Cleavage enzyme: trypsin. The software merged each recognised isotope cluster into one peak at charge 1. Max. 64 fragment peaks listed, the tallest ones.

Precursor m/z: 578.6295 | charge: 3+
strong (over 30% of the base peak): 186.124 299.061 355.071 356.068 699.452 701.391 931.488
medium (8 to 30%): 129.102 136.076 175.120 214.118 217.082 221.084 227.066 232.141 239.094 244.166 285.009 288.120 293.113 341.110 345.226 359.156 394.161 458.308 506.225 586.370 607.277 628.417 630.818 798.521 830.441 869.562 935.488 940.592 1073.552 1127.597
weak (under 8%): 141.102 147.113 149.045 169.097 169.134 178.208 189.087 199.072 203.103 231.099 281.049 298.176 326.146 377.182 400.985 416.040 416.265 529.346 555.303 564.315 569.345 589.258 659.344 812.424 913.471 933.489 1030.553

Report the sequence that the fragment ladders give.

The precursor sits at m/z 578.6295 with charge 3+, so the neutral mass is 1732.867 Da.

y series, read from the C-terminus, beginning at water plus a proton (19.018):
y1 175.120: +156.102 = R
y2 232.141: +57.021 = G
y3 345.226: +113.085 = L/I
y4 458.308: +113.082 = L/I
y5 586.370: +128.062 = Q
y6 701.391: +115.021 = D
y7 830.441: +129.050 = E
y8 931.488: +101.047 = T
y9 1030.553: +99.065 = V
y10 1127.597: +97.044 = P
Last y ion to whole peptide (MH+): 606.28 = an open gap

Reading from the N-terminal end, the b series starts at a proton (1.007):
b2 214.118: +213.111 = a gap (could be G + R, or N + V, in either order)
b3 377.182: +163.064 = Y
b4 506.225: +129.043 = E
b5 607.277: +101.052 = T

That gives <213.111>YETPVTEDQLLGR; these steps do not settle the rest. L = Leu or Ile.

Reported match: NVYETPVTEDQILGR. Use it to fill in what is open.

213.111 = NV (calculated 213.111)
Peptide mass: 1732.863 Da (calculated).

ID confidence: high
Ions assigned:
- immonium Y, 136.076
- y1, 175.120
- a2, 186.124
- int(ET-CO), 203.103
- b2, 214.118
- int(ET), 231.099
- y2, 232.141
- int(YE), 293.113
- int(TPV), 298.176
- y3, 345.226
- b3, 377.182
- int(YET), 394.161
- y4, 458.308
- b4, 506.225
- y10-H2O 2+, 555.303
- y10 2+, 564.315
- y5-NH3, 569.345
- y5, 586.370
- b5-H2O, 589.258
- b5, 607.277
- y6, 701.391
- y7-H2O, 812.424
- y7, 830.441
- y8-H2O, 913.471
- y8, 931.488
- y9, 1030.553
- y10, 1127.597